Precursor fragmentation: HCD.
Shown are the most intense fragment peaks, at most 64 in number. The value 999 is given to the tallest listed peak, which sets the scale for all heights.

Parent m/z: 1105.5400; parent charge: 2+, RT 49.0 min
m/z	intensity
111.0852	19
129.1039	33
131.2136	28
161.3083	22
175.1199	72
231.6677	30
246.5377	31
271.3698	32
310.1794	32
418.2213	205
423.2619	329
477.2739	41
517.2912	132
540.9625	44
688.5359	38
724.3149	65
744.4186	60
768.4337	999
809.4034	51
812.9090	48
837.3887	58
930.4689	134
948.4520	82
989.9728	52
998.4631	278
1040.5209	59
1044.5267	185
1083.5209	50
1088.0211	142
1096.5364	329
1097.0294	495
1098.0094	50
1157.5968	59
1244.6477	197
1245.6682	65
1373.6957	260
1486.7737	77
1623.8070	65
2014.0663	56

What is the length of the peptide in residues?
It contains 19 residues.

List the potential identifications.
[+42.0106]-IC[+57.0215]VGDHIESINGENIVGWR [0.99]

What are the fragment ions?
y(1) (175.1199) | y(3) (418.2213) | y(4) (517.2912) | b(6) (724.3149) | y(6) (744.4186) | a(7) (809.4034) | b(7) (837.3887) | y(8) (930.4689) | y(9) (1044.5267) | parent-H2O^2+ (1096.5364) | parent-NH3^2+ (1097.0294) | y(10) (1157.5968) | y(11) (1244.6477) | y(12) (1373.6957) | y(13) (1486.7737) | y(14) (1623.8070)

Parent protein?
PDZ domain-containing protein GIPC2 (GIPC2, Q8TF65), residues 156 to 174.